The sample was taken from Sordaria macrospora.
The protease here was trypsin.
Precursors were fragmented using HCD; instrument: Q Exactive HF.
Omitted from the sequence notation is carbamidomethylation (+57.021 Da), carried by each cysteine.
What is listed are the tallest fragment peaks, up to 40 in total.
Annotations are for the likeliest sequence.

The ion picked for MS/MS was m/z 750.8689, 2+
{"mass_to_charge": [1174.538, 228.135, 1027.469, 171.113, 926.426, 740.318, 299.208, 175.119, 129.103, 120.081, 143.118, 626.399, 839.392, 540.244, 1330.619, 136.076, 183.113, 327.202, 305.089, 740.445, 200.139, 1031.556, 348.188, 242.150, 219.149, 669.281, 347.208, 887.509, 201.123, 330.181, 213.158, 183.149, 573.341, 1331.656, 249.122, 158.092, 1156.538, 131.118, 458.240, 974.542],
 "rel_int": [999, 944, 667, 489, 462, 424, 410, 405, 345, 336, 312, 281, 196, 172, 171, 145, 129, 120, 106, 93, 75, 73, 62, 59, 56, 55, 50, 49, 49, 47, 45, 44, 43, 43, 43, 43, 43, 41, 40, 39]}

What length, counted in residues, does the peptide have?
The peptide has 14 residues.

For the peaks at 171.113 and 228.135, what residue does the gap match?
The separation is 57.022, consistent with glycine (G) at residue mass 57.021.

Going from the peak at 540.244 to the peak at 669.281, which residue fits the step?
Delta = 129.037; match: glutamate (E) (residue mass 129.043).

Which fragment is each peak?
120.081 imm(F); 136.076 imm(Y); 143.118 a2; 158.092 y1-NH3; 171.113 b2; 175.119 y1; 200.139 a3; 228.135 b3; 249.122 internal FT; 299.208 a4; 327.202 b4; 540.244 y4; 669.281 y5; 740.318 y6; 839.392 y7; 926.426 y8; 1027.469 y9; 1156.538 y10-H2O; 1174.538 y10; 1330.619 y12

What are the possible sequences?
1) VAGVFTSVAESYDR, high, 99%